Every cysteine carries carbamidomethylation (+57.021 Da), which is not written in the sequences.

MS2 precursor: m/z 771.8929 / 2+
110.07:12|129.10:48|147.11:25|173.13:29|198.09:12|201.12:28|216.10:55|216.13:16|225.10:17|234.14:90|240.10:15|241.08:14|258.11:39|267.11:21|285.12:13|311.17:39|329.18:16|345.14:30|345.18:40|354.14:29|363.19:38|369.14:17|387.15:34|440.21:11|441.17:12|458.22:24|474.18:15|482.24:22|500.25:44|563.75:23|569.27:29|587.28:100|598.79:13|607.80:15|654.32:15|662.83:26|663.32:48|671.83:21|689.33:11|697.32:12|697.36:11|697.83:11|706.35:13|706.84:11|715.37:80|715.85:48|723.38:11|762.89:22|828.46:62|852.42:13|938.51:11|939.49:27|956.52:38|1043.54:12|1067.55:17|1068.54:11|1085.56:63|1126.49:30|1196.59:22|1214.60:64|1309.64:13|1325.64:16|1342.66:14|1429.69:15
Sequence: LSQEEQLKSHESK
How sure: firm, 99%
Modified residues: none
Elemental formula: C64H107N19O25
Monoisotopic mass: 1541.7686 Da
Source protein: PH and SEC7 domain-containing protein 3 (PSD3, Q9NYI0)
Protein positions: 927-939
Protein's organism: Homo sapiens
Ions assigned:
110.07:12 [imm(H)]|129.10:48 [y1-18]|147.11:25 [y1]|173.13:29 [a2]|198.09:12 [SQ-18 internal]|201.12:28 [b2]|216.10:55 [SQ internal]|216.13:16 [y2-18]|225.10:17 [SH internal]|234.14:90 [y2]|240.10:15 [QE-18 internal]|241.08:14 [none]|258.11:39 [QE internal]|267.11:21 [HE internal]|285.12:13 [none]|311.17:39 [b3-18]|329.18:16 [b3]|345.14:30 [SQE internal]|345.18:40 [y3-18]|354.14:29 [SHE internal]|363.19:38 [y3]|369.14:17 [QEE-18 internal]|387.15:34 [QEE internal]|440.21:11 [b4-18]|441.17:12 [SHES internal]|458.22:24 [b4]|474.18:15 [SQEE internal]|482.24:22 [y4-18]|500.25:44 [y4]|563.75:23 [none]|569.27:29 [none]|587.28:100 [none]|598.79:13 [none]|607.80:15 [y10^2]|654.32:15 [none]|662.83:26 [y11-18^2]|663.32:48 [y11-17^2]|671.83:21 [y11^2]|689.33:11 [none]|697.32:12 [b6-18]|697.36:11 [y6-18]|697.83:11 [none]|706.35:13 [y12-18^2]|706.84:11 [y12-17^2]|715.37:80 [y6]|715.85:48 [none]|723.38:11 [none]|762.89:22 [precursor-18^2]|828.46:62 [y7]|852.42:13 [none]|938.51:11 [none]|939.49:27 [none]|956.52:38 [none]|1043.54:12 [b9]|1067.55:17 [y9-18]|1068.54:11 [y9-17]|1085.56:63 [y9]|1126.49:30 [none]|1196.59:22 [y10-18]|1214.60:64 [y10]|1309.64:13 [b11]|1325.64:16 [y11-17]|1342.66:14 [y11]|1429.69:15 [y12]

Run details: The sample derives from Homo sapiens. Conditions of this sample: clinical group: histologically normal; time: adult; material: frontal cortex; extract: basic reversed-phase peptide fractionation; method: basic reversed-phase fractionation, LTQ Orbitrap Elite; fraction: 04. Digested with trypsin. The technique used to fragment the peptides was HCD.